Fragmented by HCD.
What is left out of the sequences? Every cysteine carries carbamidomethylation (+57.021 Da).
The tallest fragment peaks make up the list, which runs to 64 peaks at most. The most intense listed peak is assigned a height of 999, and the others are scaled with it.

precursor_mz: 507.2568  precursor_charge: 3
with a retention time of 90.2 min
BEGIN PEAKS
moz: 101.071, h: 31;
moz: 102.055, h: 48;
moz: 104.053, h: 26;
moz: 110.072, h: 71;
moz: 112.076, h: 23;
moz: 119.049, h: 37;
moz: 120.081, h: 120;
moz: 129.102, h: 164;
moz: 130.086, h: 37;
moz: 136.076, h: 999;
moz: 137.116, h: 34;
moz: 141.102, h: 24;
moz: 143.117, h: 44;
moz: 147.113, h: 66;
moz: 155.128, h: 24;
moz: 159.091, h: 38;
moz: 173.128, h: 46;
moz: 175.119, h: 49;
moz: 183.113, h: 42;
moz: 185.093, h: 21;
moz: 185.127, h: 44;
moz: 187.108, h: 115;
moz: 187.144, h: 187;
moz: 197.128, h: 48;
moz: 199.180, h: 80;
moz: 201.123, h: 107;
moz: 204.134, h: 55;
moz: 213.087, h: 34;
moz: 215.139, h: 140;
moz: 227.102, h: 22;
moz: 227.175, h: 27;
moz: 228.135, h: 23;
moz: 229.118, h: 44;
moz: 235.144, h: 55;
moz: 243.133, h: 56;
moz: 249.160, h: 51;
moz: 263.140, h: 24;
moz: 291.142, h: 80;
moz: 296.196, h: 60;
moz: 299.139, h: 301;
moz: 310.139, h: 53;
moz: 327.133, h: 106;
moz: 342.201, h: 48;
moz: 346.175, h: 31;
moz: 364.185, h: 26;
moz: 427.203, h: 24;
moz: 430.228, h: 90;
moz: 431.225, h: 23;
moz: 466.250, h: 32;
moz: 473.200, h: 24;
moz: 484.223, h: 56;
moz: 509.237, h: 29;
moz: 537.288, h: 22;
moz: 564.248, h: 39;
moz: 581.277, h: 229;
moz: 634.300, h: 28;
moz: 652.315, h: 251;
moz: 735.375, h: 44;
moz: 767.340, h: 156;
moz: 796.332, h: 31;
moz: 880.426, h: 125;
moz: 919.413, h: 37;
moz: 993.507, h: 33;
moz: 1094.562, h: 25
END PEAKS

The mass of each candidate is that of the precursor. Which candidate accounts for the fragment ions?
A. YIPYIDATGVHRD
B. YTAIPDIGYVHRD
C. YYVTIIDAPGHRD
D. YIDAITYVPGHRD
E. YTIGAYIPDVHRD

Option C. Compare the matched b and y ions: 1 for A, 2 for B, 10 for C, 4 for D and 1 for E.

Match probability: 99%
Assigned peaks: 110.072 = Imm-H; 136.076 = Imm-Y; 173.128 = int VT-28; 183.113 = int VT-18; 187.144 = int TI-28; 197.128 = int TI-18; 199.180 = int II-28; 201.123 = int VT; 215.139 = int TI; 227.175 = int II; 229.118 = int ID; 235.144 = int YV-28; 263.140 = int YV; 291.142 = y5(2+); 299.139 = a2; 327.133 = b2; 342.201 = int IID; 346.175 = int YVT-18; 364.185 = int YVT; 427.203 = y3; 484.223 = y4; 509.237 = b4-18; 564.248 = y5-17; 581.277 = y5; 634.300 = y6-18; 652.315 = y6; 767.340 = y7; 880.426 = y8; 993.507 = y9; 1094.562 = y10